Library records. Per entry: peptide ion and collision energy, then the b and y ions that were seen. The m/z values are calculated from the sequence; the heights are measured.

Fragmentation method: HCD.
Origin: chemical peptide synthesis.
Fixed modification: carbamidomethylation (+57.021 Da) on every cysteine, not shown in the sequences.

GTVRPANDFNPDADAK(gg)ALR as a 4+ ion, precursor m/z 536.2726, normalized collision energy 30
(159.0764,12%) b2
(175.1190,11%) y1
(288.2030,7%) y2
(301.1927,2%) y4++
(336.7112,5%) y5++
(348.6930,3%) b7++
(357.5245,2%) y9+++
(359.2401,22%) y3
(394.2247,2%) y6++
(406.2065,9%) b8++
(414.2459,10%) b4
(429.7432,4%) y7++
(479.7407,5%) b9++
(487.2567,2%) y8++
(535.7831,100%) y9++
(582.3358,8%) b6
(592.8046,14%) y10++
(601.3780,10%) y4
(656.6572,4%) b18+++
(662.0047,2%) y17+++
(672.4152,13%) y5
(696.3787,11%) b7
(787.4421,16%) y6
(811.4057,58%) b8
(858.4792,22%) y7
(958.4741,10%) b9
(973.5061,18%) y8
(1070.5588,14%) y9
(1072.5171,6%) b10

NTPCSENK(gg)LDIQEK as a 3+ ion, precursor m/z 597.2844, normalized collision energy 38
(147.1128,30%) y1
(216.0979,49%) b2
(276.1554,44%) y2
(313.1506,2%) b3
(373.2082,2%) y6++
(404.2140,36%) y3
(494.2771,3%) y7++
(517.2980,65%) y4
(551.2986,2%) y8++
(560.2133,2%) b5
(632.3250,100%) y5
(739.3512,5%) y11++
(745.4091,65%) y6
(787.8776,12%) y12++
(803.2988,4%) b7
(987.5469,10%) y7
(1101.5898,9%) y8
(1230.6324,4%) y9
(1317.6644,15%) y10
(1477.6952,4%) y11

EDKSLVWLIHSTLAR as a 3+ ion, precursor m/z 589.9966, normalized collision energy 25
(342.6930,70%) y6++
(399.2350,20%) y7++
(455.7771,10%) y8++
(460.2878,10%) y4
(547.3198,100%) y5
(548.8167,30%) y9++
(598.3510,30%) y10++
(611.3350,10%) b10++
(654.8929,20%) y11++
(684.3787,70%) y6
(698.4090,60%) y12++
(762.4565,10%) y13++
(797.4628,20%) y7
(971.5197,10%) b8

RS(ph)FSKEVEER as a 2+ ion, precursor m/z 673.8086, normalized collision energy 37
(175.1190,72%) y1
(304.1616,100%) y2
(324.1068,13%) b2
(433.2041,5%) y3
(532.2725,23%) y4
(661.3151,16%) y5
(789.4101,16%) y6
(876.4421,17%) y7
(1023.5106,37%) y8
(1043.4558,3%) b8

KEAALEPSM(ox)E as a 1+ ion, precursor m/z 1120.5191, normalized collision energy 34
(258.1448,11%) b2
(295.0958,19%) y2
(329.1819,11%) b3
(382.1279,19%) y3
(400.2191,13%) b4
(479.1806,84%) y4
(513.3031,26%) b5
(608.2232,5%) y5
(642.3457,100%) b6
(721.3073,2%) y6
(739.3985,4%) b7
(826.4305,4%) b8
(973.4659,2%) b9

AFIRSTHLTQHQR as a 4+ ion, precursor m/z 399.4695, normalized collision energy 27
(175.1190,14%) y1
(219.1128,11%) b2
(220.6219,11%) y3++
(284.6512,2%) y4++
(303.1775,25%) y2
(307.1667,12%) y7+++
(335.1750,14%) y5++
(391.7170,26%) y6++
(407.2219,8%) b7++
(421.8937,8%) y10+++
(431.5668,2%) b11+++
(440.2365,23%) y3
(459.5884,100%) y11+++
(460.2465,39%) y7++
(463.7640,3%) b8++
(474.2530,1%) b12+++
(508.6112,88%) y12+++
(514.2878,6%) b9++
(554.2863,4%) y9++
(568.2950,17%) y4
(575.3300,1%) b5
(578.3171,5%) b10++
(669.3427,38%) y5
(676.3777,9%) b6
(782.4268,9%) y6
(813.4366,3%) b7

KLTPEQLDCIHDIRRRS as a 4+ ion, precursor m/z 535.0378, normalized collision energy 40
(106.0499,32%) y1
(242.1863,56%) b2
(262.1510,21%) y2
(285.1683,12%) b5++
(343.2340,82%) b3
(344.2223,79%) y5++
(401.7357,18%) y6++
(404.8841,32%) y9+++
(418.2521,24%) y3
(440.2867,21%) b4
(443.2264,12%) y10+++
(470.2652,32%) y7++
(480.9211,12%) y11+++
(526.8073,18%) y8++
(569.3293,76%) b5
(598.9725,41%) y14+++
(606.8226,100%) y9++
(632.6550,12%) y15+++
(664.3360,85%) y10++
(687.4373,18%) y5
(697.3879,56%) b6
(720.8781,68%) y11++
(784.9073,50%) y12++
(849.4286,38%) y13++
(897.9550,15%) y14++